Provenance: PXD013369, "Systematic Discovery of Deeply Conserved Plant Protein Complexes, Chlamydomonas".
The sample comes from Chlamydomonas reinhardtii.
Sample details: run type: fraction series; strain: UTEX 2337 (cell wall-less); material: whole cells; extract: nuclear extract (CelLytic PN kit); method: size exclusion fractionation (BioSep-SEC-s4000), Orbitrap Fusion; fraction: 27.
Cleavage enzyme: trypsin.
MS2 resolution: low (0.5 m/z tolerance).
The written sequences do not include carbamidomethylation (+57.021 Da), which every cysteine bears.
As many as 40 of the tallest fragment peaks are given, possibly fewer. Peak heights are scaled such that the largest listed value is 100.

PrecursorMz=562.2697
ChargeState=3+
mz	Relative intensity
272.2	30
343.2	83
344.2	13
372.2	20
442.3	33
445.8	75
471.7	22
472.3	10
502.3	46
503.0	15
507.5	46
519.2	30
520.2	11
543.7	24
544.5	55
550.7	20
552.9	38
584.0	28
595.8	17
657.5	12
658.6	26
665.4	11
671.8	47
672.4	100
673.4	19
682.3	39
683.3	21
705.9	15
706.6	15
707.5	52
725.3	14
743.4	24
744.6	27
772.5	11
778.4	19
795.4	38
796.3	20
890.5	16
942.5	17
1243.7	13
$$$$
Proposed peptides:
1) ADNAFYIFADDVAPR (prob. 0.99)
Modified residues: none; Matched intensity: 73%; Bonds covered: 9 of 14; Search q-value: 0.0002; From protein: Splicing factor 3B subunit 3 (CHLRE_08g372800v5, A0A2K3DHC5); Position in protein: 1015-1029; Organism: Chlamydomonas reinhardtii; Observed mass: 1683.787 Da; Residues whose order the peaks leave open: A1-A4, P14-R15
Interpreted peaks:
272.2	y2+
343.2	y3+
372.2	b4+ or y7++
442.3	y4+
445.8	y8++
471.7	b8++
502.3	y9++
507.5	b9++
519.2	b5+
520.2	b5+ iso1
584.0	y10++
657.5	y11++
665.4	b6-NH3+
671.8	b12++
672.4	y6+
673.4	y6+ iso1
682.3	b6+
683.3	b6+ iso1
707.5	b13++
743.4	y7+
795.4	b7+
796.3	b7+ iso1
890.5	y8+
942.5	b8+
1243.7	b11+